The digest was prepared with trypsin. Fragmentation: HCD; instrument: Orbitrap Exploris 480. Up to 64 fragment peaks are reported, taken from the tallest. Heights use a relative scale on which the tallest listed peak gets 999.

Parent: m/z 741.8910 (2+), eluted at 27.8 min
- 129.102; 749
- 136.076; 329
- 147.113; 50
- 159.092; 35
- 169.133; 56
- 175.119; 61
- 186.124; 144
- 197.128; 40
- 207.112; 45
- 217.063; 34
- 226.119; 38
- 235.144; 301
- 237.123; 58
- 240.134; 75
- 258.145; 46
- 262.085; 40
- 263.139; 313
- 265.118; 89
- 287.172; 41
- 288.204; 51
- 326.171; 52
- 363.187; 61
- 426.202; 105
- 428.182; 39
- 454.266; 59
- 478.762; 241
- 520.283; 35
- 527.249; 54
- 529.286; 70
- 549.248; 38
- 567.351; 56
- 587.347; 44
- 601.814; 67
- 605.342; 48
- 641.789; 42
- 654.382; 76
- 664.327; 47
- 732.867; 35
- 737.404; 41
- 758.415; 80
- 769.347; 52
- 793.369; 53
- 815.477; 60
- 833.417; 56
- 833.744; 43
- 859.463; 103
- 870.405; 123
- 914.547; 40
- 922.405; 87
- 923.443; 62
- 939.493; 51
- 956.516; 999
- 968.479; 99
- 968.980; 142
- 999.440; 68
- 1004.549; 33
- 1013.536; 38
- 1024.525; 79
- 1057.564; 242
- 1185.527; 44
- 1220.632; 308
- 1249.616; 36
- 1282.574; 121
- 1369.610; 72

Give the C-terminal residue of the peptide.
It is arginine (R).

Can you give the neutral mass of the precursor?
Take the m/z, subtract 1.00728, multiply what remains by 2, and you get 1481.767 Da.

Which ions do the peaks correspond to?
956.516: y9, 136.076: immonium Y, 263.139: b2, 1220.632: y11, 235.144: a2, 1057.564: y10, 478.762: y9^2, 426.202: b3, 859.463: y8, 265.118: int YT, 758.415: y7, 529.286: y10^2, 601.814: y11-18^2, 175.119: y1, 237.123: int YT-28, 527.249: b4, 288.204: y2, 939.493: y9-17, 587.347: y5, 428.182: int YYT, 520.283: y10-18^2

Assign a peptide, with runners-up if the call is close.
VYYTPTGNGLELR
Chance of being right: 90%
Probable co-eluting peptide: TGKPVEKLSPWETGYWSEK, charge 3, m/z 741.38; its peaks: 147.113: y1, 287.172: b3, 363.187: y3, 769.347: y6, 870.405: y7, 999.440: y8, 1185.527: y9, 1282.574: y10, 1369.610: y11